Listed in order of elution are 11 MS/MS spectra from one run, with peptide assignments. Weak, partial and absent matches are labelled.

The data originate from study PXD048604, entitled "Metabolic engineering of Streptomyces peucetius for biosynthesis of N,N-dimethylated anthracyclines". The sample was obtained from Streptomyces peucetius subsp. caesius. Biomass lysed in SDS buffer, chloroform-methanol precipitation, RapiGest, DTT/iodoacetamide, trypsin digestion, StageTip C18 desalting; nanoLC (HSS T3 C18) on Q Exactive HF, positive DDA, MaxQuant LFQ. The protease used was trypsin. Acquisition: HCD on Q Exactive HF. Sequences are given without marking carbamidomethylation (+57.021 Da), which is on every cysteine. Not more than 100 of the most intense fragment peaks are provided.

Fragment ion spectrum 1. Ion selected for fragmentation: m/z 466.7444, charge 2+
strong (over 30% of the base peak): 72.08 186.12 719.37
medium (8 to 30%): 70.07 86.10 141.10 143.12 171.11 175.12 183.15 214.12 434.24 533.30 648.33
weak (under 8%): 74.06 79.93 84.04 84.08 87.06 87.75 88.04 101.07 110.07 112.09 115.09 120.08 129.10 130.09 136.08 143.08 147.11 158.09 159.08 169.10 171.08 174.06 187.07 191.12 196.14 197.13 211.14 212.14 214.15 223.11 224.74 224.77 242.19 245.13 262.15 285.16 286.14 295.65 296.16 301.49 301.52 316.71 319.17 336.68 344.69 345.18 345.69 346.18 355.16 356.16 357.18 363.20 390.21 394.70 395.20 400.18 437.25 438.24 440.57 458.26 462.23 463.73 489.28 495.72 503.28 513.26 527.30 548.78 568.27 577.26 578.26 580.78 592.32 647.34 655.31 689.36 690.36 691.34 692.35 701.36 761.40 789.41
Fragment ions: no assignments
Sequences that fit: unassigned

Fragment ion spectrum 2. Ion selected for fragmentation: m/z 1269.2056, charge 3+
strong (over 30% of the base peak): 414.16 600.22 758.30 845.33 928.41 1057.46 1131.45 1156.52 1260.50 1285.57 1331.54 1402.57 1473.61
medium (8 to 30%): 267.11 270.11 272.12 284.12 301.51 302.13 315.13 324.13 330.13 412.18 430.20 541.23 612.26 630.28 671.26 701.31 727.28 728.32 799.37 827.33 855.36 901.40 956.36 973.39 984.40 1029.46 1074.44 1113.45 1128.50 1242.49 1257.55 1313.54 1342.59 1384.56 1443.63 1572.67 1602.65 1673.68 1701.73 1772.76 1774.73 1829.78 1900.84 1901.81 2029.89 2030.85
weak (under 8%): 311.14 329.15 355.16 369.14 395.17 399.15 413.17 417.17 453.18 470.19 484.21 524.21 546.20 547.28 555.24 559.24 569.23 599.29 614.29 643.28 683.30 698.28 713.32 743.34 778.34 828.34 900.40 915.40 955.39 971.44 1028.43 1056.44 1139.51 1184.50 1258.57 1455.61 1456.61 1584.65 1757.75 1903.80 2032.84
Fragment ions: no assignments
Sequences that fit: unassigned

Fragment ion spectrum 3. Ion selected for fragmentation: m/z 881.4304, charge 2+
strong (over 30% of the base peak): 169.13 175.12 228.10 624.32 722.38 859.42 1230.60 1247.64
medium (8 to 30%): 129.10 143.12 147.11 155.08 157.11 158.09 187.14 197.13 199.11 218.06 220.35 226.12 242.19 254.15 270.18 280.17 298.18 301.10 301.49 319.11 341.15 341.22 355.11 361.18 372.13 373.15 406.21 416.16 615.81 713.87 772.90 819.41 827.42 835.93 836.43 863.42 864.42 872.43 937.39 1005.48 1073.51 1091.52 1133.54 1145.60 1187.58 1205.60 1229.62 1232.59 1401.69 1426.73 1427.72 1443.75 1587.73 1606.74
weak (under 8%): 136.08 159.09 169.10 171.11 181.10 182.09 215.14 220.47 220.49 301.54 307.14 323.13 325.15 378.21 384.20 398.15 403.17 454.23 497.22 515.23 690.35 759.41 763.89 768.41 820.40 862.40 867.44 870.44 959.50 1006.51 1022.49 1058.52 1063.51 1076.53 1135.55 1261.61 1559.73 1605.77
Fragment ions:
y_1 +R	175.12
y_3 +GE	361.18
y_13	1443.75
y_13++	722.38
y_14++ +T	772.90
b_2 +GC	218.06
b_3 +T	319.11
b_4 +P	416.16
b_13	1401.69
b_15 +GE	1587.73
y_1-H2O	157.11
y_1-NH3	158.09
y_13-NH3	1426.73
y_13-NH3++	713.87
y_14-H2O++	763.89
b_3-H2O	301.10
b_4-H2O	398.15
precursor-H2O++	872.43
internal APG	226.12
W immonium	159.09
Sequences that fit: {"GCTPAPGAWTVFRGER": "75%"}

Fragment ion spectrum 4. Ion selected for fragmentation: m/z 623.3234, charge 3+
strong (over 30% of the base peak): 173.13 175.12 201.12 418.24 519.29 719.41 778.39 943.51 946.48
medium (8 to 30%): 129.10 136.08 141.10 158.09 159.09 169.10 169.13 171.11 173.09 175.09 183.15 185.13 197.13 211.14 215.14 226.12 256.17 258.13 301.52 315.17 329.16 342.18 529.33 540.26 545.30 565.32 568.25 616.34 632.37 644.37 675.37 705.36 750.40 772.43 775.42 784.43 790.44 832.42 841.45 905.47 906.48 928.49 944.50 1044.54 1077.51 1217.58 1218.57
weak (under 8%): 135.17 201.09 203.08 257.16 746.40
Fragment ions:
y_1 +R	175.12
y_5	545.30
y_6 +A	616.34
y_8 +PA	784.43
y_9 +G	841.45
y_10 +S	928.49
b_4	342.18
y_1-NH3	158.09
Sequences that fit: {"AAQALADLADSGPAAEAVAR": "90%"}
Modified residues: none | Elemental formula: C78H130N24O29 | Intensity explained: 13% | Order not fixed by the main ion series: A1-A4, L5-D10, P13-A14, E16-A19
Apparently also in the isolation window: AMVEHPIPAMASITGSVR, charge 3, m/z 622.99; its peaks: b_2 203.08, y_4 418.24, y_5 519.29, b_5 568.25, y_6 632.37, b_7 778.39, y_8 790.44, b_9 946.48, b_10 1077.51

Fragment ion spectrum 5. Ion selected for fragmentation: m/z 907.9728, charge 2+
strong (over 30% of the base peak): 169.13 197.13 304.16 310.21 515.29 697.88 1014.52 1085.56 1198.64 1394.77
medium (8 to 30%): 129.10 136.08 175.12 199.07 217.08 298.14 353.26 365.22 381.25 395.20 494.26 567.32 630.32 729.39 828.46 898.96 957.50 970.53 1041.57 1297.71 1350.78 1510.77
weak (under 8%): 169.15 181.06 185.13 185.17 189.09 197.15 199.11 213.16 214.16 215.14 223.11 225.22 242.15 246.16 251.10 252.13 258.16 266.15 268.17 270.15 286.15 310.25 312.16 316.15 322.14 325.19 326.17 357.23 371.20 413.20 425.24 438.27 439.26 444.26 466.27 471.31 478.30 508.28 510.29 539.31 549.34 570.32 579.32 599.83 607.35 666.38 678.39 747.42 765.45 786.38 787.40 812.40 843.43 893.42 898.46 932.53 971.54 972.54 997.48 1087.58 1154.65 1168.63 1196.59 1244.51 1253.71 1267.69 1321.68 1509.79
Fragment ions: no assignments
Sequences that fit: unassigned

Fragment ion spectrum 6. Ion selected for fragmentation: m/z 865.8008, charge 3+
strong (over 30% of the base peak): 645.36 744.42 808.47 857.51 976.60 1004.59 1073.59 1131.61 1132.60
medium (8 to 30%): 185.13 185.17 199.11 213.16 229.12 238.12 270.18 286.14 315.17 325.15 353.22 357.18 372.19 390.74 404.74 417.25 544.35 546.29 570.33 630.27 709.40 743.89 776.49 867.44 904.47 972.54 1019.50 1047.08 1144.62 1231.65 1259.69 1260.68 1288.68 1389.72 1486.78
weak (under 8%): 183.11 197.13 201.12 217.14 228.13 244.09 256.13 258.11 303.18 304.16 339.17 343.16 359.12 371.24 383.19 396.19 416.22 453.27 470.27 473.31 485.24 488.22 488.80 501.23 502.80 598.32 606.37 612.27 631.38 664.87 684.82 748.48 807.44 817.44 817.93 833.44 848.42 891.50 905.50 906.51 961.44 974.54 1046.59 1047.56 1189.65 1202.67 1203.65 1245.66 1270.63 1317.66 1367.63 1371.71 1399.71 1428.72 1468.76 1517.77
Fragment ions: no assignments
Sequences that fit: no confident match

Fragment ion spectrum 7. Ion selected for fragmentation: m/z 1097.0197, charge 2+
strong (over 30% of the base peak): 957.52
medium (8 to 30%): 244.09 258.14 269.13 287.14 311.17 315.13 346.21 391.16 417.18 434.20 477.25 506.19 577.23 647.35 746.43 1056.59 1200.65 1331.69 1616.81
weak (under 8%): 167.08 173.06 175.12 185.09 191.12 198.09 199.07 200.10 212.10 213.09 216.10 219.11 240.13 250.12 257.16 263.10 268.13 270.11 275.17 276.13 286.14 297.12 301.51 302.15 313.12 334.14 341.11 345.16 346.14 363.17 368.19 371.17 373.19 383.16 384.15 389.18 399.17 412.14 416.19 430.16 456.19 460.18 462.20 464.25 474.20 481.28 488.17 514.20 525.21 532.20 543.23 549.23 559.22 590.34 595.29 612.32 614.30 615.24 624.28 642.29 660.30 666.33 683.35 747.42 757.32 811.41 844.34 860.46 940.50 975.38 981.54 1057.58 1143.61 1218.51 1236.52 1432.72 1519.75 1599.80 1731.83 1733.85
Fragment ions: no assignments
Sequences that fit: unidentified

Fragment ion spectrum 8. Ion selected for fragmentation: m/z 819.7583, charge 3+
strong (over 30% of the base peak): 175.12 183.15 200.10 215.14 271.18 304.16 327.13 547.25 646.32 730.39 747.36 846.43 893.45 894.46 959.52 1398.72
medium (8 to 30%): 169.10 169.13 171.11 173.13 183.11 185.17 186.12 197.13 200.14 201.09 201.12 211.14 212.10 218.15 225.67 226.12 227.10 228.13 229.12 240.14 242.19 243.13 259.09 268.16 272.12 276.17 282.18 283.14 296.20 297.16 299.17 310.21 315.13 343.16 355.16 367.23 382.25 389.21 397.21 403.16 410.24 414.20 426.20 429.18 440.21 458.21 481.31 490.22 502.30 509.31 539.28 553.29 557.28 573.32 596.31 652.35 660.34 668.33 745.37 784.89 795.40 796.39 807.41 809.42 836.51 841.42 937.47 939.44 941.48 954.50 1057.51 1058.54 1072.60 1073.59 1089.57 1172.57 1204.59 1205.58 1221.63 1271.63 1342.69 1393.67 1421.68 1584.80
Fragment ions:
y_1 +R	175.12
y_2 +E	304.16
y_4 +GE	490.22
y_5 +G	547.25
y_6 +V	646.32
y_7 +T	747.36
y_8 +V	846.43
y_9 +L	959.52
y_10 +L	1072.60
y_13 +PND	1398.72
y_14 +W	1584.80
b_3 +AAG	200.10
b_4 +V	299.17
b_5 +D	414.20
a_4	271.18
internal AGV	228.13
internal GVD	272.12
internal PND	327.13
internal NDL	343.16
Sequences that fit: {"AAGVDMSLKWPNDLLVTVGGEER": "99%"}
Modified residues: none | Elemental formula: C107H173N29O35S | Intensity explained: 36% | Order not fixed by the main ion series: A1-G3, M6-K9, P11-D13, G20-E21
Apparently also in the isolation window: AAPLGEAGAAQVGSAFYSFSPAMVR, charge 3, m/z 819.08; its peaks: b_3 240.14, b_5 410.24, b_6 539.28, y_5 573.32, y_7 807.41, b_10 809.42, y_8 894.46, y_9 1057.51, y_10 1204.59

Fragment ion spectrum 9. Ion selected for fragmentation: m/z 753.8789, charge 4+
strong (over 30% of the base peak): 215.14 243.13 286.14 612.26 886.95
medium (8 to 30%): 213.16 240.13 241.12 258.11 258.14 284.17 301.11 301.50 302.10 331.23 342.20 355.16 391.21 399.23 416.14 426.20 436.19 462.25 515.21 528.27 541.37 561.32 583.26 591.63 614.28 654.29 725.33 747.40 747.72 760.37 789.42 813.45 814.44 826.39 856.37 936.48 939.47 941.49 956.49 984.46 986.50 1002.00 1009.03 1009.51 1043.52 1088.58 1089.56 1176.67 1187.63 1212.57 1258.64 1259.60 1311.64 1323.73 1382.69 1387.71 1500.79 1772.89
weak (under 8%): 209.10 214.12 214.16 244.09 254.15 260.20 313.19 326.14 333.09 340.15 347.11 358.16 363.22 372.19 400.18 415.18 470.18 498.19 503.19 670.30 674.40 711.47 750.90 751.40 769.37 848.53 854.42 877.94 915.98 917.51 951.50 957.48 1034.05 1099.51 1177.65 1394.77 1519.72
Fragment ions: no assignments
Sequences that fit: no confident match

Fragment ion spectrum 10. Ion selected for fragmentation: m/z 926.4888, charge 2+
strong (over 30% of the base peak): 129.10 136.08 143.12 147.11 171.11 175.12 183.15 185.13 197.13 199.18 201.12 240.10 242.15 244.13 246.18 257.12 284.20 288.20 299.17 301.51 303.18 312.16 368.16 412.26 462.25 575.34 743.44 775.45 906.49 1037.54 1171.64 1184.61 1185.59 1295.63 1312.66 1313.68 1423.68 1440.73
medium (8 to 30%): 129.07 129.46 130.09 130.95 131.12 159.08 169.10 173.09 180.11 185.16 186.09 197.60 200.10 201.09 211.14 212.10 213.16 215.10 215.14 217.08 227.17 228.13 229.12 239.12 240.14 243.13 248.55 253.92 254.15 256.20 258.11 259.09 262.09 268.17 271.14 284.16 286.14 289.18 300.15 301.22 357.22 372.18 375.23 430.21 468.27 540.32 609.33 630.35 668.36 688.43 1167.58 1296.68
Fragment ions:
y_1 +K	147.11
y_2 +V	246.18
y_3 +E	375.23
y_4 +S	462.25
y_5 +L	575.34
y_6 +L	688.43
y_7 +S	775.45
y_8 +M	906.49
y_9 +M	1037.54
y_10 +F	1184.61
y_11 +Q	1312.66
y_12 +Q	1440.73
b_2 +IG	171.11
b_3 +L	284.20
b_4 +Q	412.26
b_5 +Q	540.32
b_6 +Q	668.36
y_1-H2O	129.10
y_1-NH3	130.09
y_3-H2O	357.22
y_10-NH3	1167.58
y_11-NH3	1295.63
y_12-NH3	1423.68
a_2	143.12
a_3	256.20
internal GLQ	299.17
Sequences that fit: {"IGLQQQFMMSLLSEVK": "98%"}
Modified residues: none | Elemental formula: C82H138N20O24S2 | Intensity explained: 41% | Order not fixed by the main ion series: I1-G2

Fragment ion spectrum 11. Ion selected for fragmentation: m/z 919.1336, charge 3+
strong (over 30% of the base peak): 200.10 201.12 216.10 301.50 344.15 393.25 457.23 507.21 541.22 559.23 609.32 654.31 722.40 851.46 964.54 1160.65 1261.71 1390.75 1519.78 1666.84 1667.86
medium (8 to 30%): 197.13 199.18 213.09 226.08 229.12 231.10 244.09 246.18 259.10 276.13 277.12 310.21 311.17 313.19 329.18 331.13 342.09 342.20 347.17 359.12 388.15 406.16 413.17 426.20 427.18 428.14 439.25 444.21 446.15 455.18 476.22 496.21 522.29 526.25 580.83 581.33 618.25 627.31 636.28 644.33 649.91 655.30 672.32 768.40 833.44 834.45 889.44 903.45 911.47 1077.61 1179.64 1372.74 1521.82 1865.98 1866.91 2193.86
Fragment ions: no assignments
Sequences that fit: no reliable match